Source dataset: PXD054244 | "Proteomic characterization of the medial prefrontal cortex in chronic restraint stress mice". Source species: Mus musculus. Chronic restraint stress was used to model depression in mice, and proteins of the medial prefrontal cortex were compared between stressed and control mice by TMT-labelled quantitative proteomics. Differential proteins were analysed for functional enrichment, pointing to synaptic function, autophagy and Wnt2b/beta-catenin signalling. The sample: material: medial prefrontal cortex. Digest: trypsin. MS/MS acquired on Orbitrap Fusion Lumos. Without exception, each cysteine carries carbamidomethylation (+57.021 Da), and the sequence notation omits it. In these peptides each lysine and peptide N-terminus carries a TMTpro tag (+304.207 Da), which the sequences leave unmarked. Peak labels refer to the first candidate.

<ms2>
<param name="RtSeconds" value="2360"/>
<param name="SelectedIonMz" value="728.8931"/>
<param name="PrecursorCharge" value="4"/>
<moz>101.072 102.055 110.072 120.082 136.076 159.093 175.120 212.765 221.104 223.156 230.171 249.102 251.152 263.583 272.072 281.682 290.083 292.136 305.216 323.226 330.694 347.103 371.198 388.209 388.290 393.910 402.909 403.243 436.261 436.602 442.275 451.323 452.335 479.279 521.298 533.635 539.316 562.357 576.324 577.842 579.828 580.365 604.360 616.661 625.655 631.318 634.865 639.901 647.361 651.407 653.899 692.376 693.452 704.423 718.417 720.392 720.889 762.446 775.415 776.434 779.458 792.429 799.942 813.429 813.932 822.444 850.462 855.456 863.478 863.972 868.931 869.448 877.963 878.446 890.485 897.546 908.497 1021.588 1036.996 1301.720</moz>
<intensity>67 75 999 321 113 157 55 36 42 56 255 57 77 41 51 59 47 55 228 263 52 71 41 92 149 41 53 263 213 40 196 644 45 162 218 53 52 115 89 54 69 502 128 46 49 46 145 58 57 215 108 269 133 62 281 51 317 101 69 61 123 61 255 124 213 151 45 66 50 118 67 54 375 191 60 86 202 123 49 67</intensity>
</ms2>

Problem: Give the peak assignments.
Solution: 451.32 y(1), 580.37 y(2), 693.45 y(3), 897.55 y(5), 442.28 b(1), 330.69 b(3)²⁺, 775.42 b(4), 388.21 b(4)²⁺, 604.36 b(5)²⁺, 403.24 b(5)³⁺, 653.90 b(6)²⁺, 436.26 b(6)³⁺, 718.42 b(7)²⁺, 479.28 b(7)³⁺, 799.94 b(8)²⁺, 533.64 b(8)³⁺, 863.97 b(9)²⁺, 576.32 b(9)³⁺, 562.36 y(2)-H2O, 281.68 y(2)-H2O²⁺, 855.46 b(9)-NH3²⁺, 272.07 CE-H2O internal, 290.08 CE internal, 347.10 CEG internal, 101.07 immonium Q, 102.06 immonium E, 110.07 immonium H, 120.08 immonium F, 136.08 immonium Y, 305.22 intact tag

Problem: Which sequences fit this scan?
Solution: {"HFADKVEYQCEGFLEK": "almost certain, 99%"}

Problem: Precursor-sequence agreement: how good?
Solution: Theoretical m/z 728.8913; mass error +2.5 ppm.